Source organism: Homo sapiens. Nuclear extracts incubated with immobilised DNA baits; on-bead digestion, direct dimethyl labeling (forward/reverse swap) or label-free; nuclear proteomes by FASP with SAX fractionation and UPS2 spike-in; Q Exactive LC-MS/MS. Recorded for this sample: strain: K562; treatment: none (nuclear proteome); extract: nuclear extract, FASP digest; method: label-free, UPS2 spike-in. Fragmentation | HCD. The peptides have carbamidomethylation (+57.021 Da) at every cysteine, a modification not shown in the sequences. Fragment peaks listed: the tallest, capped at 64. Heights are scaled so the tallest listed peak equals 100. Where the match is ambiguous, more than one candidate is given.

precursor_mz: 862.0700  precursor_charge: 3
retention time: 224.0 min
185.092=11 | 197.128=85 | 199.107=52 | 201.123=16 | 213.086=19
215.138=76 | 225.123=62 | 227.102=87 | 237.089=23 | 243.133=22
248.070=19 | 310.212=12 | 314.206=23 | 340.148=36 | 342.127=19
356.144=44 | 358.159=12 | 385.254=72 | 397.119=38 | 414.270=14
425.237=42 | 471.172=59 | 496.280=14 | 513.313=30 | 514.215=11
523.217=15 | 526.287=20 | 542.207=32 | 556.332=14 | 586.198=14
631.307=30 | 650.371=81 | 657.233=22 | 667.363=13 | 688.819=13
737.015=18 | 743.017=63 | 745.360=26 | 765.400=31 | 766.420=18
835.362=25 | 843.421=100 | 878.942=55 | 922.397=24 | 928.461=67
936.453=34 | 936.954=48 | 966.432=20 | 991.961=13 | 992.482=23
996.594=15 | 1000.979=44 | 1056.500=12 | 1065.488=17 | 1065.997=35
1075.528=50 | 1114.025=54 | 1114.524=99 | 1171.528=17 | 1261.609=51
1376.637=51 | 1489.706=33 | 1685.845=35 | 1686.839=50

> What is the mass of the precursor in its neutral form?
2583.188 Da, which is the difference m/z − 1.00728 multiplied by 3.

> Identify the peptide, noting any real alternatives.
ELDPEEDAPVLDWFYDHQPLR - 99%

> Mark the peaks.
185.092 int(DP-CO)
197.128 int(PV)
199.107 int(PE-CO)
213.086 int(DP)
215.138 a2+
225.123 b2-H2O+
227.102 int(PE)
243.133 b2+
310.212 int(PVL)
340.148 b3-H2O+
342.127 int(DPE)
356.144 int(PEE)
358.159 b3+
385.254 y3+
425.237 int(PVLD)
471.172 int(DPEE)
496.280 y4-NH3+
513.313 y4+
542.207 int(PEEDA)
631.307 y9++
650.371 y5+
688.819 y10++
743.017 y18+++
745.360 y11++
765.400 y6+
843.421 y13++
878.942 y14++
928.461 y7+
936.453 y15++
936.954 y15++ M+1
991.961 y16-H2O++
1000.979 y16++
1056.500 y17-H2O++
1065.488 y17++
1065.997 y17++ M+1
1075.528 y8+
1114.025 y18++
1114.524 y18++ M+1
1171.528 y19++
1261.609 y9+
1376.637 y10+
1489.706 y11+
1685.845 y13+
1686.839 y13+ M+1